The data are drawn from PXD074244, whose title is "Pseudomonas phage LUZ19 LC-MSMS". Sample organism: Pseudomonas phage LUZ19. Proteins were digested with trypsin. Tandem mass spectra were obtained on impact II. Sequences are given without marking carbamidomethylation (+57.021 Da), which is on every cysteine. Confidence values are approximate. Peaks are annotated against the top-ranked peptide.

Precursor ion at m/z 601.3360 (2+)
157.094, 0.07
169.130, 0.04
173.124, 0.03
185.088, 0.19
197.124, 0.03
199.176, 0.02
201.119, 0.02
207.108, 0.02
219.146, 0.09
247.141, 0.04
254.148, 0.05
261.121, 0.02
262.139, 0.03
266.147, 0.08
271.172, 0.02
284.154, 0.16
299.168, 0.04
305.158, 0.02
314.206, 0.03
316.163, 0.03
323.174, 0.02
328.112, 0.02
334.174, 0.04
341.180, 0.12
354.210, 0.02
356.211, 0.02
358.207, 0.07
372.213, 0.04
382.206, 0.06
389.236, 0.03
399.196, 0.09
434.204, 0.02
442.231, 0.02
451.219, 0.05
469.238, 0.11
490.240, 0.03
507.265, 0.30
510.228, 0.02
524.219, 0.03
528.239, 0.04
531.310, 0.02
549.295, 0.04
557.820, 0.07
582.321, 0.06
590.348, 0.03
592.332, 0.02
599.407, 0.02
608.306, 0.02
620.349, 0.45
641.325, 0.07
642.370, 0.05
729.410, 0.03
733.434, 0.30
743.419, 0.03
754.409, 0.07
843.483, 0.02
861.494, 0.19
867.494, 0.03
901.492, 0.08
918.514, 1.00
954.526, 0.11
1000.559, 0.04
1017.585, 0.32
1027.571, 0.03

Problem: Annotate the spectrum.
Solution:
918.514  y8
620.349  y5
1017.585  y9
507.265  y4
733.434  y6
861.494  y7
341.180  b4
469.238  b5
901.492  y8-NH3
266.147  b3-H2O
557.820  y10²⁺
582.321  b6
382.206  internal PVGQ
254.148  internal PVG
1000.559  y9-NH3
490.240  y4-NH3
323.174  b4-H2O
305.158  y2-NH3
592.332  parent-H2O²⁺

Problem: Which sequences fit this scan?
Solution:
1) SPVGQILGQFR (confidence 0.99)

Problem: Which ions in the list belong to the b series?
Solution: b4, b5 and b6.

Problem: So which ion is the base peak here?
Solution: Ion y8 is the peak at m/z 918.514: the last 8 residues (GQILGQFR), charge 1+.

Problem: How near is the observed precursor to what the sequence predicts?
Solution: The m/z calculates to 601.3380, so the error is -3.4 ppm.

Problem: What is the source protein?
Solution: Internal virion protein (gp37, A9J7C5), residues 1181 to 1191.